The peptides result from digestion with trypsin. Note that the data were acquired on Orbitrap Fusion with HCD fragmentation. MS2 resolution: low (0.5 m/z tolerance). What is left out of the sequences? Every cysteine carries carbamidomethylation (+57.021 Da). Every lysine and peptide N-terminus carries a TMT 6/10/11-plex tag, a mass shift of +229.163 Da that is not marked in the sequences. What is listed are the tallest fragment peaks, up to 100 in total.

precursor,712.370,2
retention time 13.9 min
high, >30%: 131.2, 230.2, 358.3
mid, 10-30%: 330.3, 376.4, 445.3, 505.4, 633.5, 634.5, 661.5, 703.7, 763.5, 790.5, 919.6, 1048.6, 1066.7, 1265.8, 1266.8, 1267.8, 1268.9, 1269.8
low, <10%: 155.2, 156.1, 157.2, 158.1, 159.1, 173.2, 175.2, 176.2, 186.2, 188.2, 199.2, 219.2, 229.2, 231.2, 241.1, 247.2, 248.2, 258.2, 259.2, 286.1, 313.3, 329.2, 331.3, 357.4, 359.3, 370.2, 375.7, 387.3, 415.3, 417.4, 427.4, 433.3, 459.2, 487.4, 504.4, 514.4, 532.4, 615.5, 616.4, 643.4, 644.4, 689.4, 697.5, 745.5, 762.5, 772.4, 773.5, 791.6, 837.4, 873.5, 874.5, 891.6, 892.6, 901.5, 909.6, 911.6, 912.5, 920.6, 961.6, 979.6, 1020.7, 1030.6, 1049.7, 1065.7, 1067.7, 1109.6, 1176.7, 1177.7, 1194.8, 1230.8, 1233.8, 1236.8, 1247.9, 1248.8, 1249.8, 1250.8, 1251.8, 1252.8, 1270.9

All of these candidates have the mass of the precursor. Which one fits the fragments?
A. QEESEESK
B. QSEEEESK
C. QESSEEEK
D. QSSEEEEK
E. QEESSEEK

Candidate D, QSSEEEEK.

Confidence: firm
Fragment ions: 358.3 -> b1, 1066.7 -> y7, 330.3 -> a1, 376.4 -> y1, 919.6 -> b6, 661.5 -> b4, 505.4 -> y2, 790.5 -> b5, 1048.6 -> b7 or y7-18, 634.5 -> y3, 763.5 -> y4, 445.3 -> b2, 703.7 -> precursor-18(2+), 633.5 -> a4, 979.6 -> y6, 532.4 -> b3, 762.5 -> a5, 892.6 -> y5, 891.6 -> a6, 417.4 -> a2, 1020.7 -> a7, 504.4 -> a3, 616.4 -> y3-18, 745.5 -> y4-18, 874.5 -> y5-18, 514.4 -> b3-18, 487.4 -> y2-18, 643.4 -> b4-18, 1067.7 -> y7 isotope, 791.6 -> b5 isotope, 920.6 -> b6 isotope